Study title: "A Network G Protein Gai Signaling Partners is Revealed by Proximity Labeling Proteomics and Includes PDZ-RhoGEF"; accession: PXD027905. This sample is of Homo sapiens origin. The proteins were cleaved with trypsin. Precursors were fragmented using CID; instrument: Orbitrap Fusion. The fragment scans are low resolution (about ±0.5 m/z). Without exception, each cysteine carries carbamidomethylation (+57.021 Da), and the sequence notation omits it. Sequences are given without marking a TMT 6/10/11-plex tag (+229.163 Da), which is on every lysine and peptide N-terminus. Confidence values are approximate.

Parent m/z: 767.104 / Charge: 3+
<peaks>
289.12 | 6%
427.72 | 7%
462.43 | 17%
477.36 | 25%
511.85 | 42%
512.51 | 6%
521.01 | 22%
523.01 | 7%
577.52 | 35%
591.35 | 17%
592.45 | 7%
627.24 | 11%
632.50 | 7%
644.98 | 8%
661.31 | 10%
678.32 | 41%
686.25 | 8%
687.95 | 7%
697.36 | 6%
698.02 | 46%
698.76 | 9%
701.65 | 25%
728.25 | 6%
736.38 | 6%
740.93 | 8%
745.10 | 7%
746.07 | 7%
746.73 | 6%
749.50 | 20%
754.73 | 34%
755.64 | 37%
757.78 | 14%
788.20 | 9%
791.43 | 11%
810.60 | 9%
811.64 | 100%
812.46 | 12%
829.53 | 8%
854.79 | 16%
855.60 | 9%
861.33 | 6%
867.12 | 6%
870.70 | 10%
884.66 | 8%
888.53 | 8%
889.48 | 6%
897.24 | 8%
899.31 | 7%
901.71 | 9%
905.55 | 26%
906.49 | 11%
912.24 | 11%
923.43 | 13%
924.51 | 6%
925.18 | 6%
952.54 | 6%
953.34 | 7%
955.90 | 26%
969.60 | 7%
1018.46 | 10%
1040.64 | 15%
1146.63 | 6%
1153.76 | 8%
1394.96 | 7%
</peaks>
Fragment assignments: 289.12 = y2, 477.36 = y4, 591.35 = y5, 678.32 = y6, 791.43 = y7, 905.55 = y8, 1018.46 = y9, 1146.63 = y10, 627.24 = b4, 1040.64 = b8, 521.01 = b8 2+, 1153.76 = b9, 577.52 = b9 2+, 1394.96 = b11, 698.02 = b11 2+, 754.73 = b12 2+, 811.64 = b13 2+, 912.24 = b15 2+, 955.90 = b16 2+, 661.31 = y6-NH3, 888.53 = y8-NH3, 632.50 = b10-H2O 2+, 854.79 = b6 or b14 2+, 592.45 = y5 isotope, 906.49 = y8 isotope
ID: ALNVVQSVLQINLSNSTNR, 99%
Calculated mass: 2298.2858 Da
Explained intensity: 56%
Backbone bonds with an ion: 11 of 18
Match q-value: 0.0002
Protein: Nucleolar protein 8 (NOL8, Q76FK4)